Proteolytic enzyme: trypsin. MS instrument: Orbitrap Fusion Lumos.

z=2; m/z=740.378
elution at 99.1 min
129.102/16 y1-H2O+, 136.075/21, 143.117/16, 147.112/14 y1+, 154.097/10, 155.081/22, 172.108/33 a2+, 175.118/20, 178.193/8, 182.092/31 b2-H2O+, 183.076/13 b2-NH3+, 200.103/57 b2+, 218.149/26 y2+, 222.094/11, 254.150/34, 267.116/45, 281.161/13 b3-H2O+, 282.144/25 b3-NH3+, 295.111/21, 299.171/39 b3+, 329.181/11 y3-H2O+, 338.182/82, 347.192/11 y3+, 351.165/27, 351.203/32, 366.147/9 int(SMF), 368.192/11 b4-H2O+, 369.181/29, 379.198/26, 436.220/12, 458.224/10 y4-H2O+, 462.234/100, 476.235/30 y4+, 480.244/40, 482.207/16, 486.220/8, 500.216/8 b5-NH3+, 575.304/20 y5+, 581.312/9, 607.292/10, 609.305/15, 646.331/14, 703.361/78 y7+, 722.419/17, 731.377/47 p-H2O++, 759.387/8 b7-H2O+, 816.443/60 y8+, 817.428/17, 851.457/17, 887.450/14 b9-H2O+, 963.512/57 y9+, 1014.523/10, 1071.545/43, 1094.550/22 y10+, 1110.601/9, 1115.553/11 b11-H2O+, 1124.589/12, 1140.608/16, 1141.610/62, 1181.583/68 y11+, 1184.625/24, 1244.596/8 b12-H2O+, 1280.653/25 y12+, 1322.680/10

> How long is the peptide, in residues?
A total of 14 residues.

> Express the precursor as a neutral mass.
It is 1478.741 Da, since (m/z − 1.00728) × 2 gives that value.

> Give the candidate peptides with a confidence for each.
QAVSMFLGAVEEAK
Confidence in the match: confident
Alternatives: none
Likely interfering peptide: MYLGYEYVTAIR, 2+, precursor 739.87. Ions: y1+ (175.118), b2+ (295.111), y6+ (722.419), y7+ (851.457), y8+ (1014.523), y9+ (1071.545), y10+ (1184.625)